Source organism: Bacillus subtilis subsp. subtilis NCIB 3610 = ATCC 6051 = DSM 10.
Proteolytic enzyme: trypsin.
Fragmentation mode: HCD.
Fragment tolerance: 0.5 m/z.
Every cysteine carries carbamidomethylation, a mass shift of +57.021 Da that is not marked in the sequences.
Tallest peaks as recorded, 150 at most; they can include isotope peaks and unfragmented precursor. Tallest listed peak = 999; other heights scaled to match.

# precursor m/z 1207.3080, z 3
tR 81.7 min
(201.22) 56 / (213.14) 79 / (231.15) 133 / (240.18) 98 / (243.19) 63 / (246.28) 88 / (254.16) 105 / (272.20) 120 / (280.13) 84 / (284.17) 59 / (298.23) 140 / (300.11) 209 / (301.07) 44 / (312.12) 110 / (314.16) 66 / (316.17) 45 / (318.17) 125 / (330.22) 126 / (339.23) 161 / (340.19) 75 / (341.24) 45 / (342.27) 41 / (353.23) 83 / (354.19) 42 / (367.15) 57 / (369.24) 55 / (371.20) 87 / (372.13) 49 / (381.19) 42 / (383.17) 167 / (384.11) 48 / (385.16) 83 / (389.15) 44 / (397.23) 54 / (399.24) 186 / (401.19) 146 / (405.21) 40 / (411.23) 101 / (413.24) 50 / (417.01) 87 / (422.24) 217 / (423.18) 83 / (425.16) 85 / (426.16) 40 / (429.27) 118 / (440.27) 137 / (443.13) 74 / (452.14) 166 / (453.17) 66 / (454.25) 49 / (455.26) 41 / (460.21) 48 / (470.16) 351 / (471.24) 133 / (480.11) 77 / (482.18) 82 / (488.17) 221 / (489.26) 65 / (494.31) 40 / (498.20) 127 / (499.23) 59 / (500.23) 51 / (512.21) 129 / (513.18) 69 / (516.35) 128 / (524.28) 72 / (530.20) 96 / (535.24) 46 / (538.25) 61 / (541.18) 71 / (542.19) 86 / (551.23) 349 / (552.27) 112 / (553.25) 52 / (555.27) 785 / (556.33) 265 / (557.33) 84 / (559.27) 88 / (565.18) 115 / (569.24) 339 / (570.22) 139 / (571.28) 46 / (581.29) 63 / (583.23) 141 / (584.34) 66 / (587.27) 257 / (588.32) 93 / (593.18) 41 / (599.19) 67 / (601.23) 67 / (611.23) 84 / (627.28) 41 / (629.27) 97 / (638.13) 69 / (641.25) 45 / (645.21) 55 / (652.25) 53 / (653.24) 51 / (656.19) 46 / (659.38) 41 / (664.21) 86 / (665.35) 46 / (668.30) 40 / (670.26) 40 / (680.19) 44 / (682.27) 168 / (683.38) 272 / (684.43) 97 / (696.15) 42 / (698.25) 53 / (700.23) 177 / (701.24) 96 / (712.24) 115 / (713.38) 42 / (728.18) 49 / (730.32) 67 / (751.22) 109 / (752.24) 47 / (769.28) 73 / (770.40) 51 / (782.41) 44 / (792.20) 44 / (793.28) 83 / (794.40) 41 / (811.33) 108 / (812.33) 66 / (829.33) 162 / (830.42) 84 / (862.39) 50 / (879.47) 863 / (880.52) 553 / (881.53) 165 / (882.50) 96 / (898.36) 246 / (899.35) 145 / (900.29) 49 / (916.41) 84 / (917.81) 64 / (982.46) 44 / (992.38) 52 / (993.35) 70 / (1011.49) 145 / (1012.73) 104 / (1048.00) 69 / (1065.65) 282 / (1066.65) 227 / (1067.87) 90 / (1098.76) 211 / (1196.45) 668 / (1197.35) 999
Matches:
1) AVTESVLESIISPVTMSEFLEEYWPVKPLVAR - 90%
Chemical formula: C167H263N37O50S
Precursor error: +3.5 ppm
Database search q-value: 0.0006
Taxon: Bacillus subtilis
Neutral mass: 3618.902 Da
Residues whose order the peaks leave open: A1-E4, E8-S9, I10-Y23, P28-R32
Matched peaks:
401.19	b4
440.27	y4-H2O or y8++
470.16	b5-H2O
471.24	b5-H2O iso1
488.17	b5
489.26	b5 iso1
538.25	y5-NH3
555.27	y5
556.33	y5 iso1
559.27	a6
569.24	b6-H2O
570.22	b6-H2O iso1
587.27	b6
588.32	b6 iso1
682.27	b7-H2O
683.38	y6
684.43	y6 iso1
700.23	b7
701.24	b7 iso1
782.41	y7
811.33	b8-H2O
812.33	b8-H2O iso1
829.33	b8 or b16++
879.47	y8
880.52	y8 iso1
898.36	b9-H2O
899.35	b9-H2O iso1
916.41	b9
1011.49	b10-H2O or b19++
1065.65	y9
1066.65	y9 iso1
1196.45	b22++ or y20++